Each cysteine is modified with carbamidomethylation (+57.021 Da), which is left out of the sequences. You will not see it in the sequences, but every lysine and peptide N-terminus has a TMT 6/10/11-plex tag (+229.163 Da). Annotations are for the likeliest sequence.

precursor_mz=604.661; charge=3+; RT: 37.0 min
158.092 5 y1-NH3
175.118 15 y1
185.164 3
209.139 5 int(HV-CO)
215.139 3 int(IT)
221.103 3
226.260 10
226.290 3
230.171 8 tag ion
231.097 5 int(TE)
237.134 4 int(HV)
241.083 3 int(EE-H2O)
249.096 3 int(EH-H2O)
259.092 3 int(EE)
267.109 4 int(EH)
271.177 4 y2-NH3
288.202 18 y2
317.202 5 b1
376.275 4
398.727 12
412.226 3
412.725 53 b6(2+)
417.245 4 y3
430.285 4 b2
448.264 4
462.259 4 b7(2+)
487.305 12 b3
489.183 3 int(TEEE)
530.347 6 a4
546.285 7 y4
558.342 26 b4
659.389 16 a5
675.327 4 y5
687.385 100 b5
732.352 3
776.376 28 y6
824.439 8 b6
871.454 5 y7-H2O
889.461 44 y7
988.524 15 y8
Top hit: SLGAEHVITEEELR - 99%
PTMs: only the fixed ones; Intensity explained: 91%; Backbone bonds with an ion: 13 of 13; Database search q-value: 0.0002; Protein match: Enoyl-[acyl-carrier-protein] reductase, mitochondrial (MECR, Q9BV79); Taxon: Homo sapiens

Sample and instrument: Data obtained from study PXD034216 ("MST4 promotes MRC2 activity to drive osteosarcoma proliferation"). The sample derives from Homo sapiens. Conditions of this sample: strain: SaOS-2; material: osteosarcoma cells; tmt mix: MST4 overexpression and empty vector control, three replicates each. The proteins had been digested by trypsin. Spectra from Orbitrap Fusion, fragmentation method HCD.